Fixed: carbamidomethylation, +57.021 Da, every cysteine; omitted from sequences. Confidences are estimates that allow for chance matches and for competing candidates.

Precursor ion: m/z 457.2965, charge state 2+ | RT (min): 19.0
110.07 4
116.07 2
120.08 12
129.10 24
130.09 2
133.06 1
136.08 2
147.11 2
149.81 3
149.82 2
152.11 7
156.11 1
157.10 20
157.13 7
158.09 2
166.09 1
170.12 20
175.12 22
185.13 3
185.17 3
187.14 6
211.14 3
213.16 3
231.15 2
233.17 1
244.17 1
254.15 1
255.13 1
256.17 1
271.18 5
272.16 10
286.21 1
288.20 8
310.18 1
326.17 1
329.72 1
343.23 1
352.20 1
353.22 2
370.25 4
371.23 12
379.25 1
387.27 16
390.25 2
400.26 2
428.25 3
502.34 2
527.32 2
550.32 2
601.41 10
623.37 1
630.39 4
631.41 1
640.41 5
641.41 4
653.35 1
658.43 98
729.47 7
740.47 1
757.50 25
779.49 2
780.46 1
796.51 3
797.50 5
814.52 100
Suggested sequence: VGVGK[+86.0368]VIR, fairly confident
Molecular formula: C41H76N12O11
Calculated monoisotopic mass: 912.5757 Da
Error: +3.1 ppm
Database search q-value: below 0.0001
From protein: Peptidyl-prolyl cis-trans isomerase FKBP3 (Fkbp3, Q62446)
Identified fragments: y7 (814.52); y5 (658.43); y6 (757.50); a2 (129.10); y1 (175.12); b2 (157.10); y3 (387.27); int VGK[+86.0368] (371.23); y4 (601.41); int GK[+86.0368] (272.16); y2 (288.20); y2-17 (271.18); y7-17 (797.50); y3-17 (370.25); int GVGK[+86.0368] (428.25); int VI-28 (185.17); int VI (213.16); b5 (527.32); y1-17 (158.09); int GK[+86.0368]-28 (244.17); y6^2 (379.25); y5^2 (329.72); b3 (256.17); y6-17 (740.47)

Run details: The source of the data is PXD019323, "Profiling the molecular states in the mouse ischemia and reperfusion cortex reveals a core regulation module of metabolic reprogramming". The sample was taken from Mus musculus. Protease for the digest: trypsin. Data were collected with HCD fragmentation on Q Exactive Plus.